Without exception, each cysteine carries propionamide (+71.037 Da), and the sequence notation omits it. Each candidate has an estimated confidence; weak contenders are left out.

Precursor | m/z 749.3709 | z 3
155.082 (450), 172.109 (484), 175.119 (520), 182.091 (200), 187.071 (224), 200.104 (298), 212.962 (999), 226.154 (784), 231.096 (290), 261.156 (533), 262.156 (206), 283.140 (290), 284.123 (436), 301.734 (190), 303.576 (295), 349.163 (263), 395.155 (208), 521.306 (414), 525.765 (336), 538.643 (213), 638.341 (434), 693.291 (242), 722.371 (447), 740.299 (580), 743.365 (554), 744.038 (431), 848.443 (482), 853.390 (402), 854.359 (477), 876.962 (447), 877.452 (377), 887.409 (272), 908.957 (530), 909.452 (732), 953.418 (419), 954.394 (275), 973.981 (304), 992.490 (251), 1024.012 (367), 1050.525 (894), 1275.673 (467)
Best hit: QATEGPCNVPKPGM(ox)LDFINK [probable]
PTMs: oxidation on M14
Formula: C97H156N26O31S2
Explained intensity: 61%
Bond coverage: 6 of 19
Protein: Enoyl-CoA delta isomerase 2 (ECI2, A0AAA9TZC7)
Protein positions: 70-89
Taxon: Bos taurus
Observed mass: 2245.091 Da
Order not fixed by the main ion series: Q1-A2, T3-E4, G5-V9, P10-K11, P12-D16, F17-I18, N19-K20
Marked peaks: 261.156 -> y2; 521.306 -> y4; 1050.525 -> y9; 525.765 -> y9 2+; 1275.673 -> y11; 638.341 -> y11 2+; 908.957 -> y16 2+; 1024.012 -> y18 2+; 200.104 -> b2; 876.962 -> y16-CH4SO 2+; 182.091 -> b2-H2O; 283.140 -> b3-H2O; 284.123 -> b3-NH3; 740.299 -> b7-H2O; 953.418 -> b9-H2O; 954.394 -> b9-NH3; 172.109 -> a2; 743.365 -> prec-H2O 3+; 155.082 -> internal GP; 187.071 -> internal EG; 226.154 -> internal PK; 231.096 -> internal TE; 909.452 -> y16 2+ M+1

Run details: The material is from Bos taurus. Conditions of this sample: strain: German Holstein; material: kidney cortex and medulla; medium: total mixed ration, 15% crude protein. Proteolysis: trypsin. Recorded on Q Exactive HF.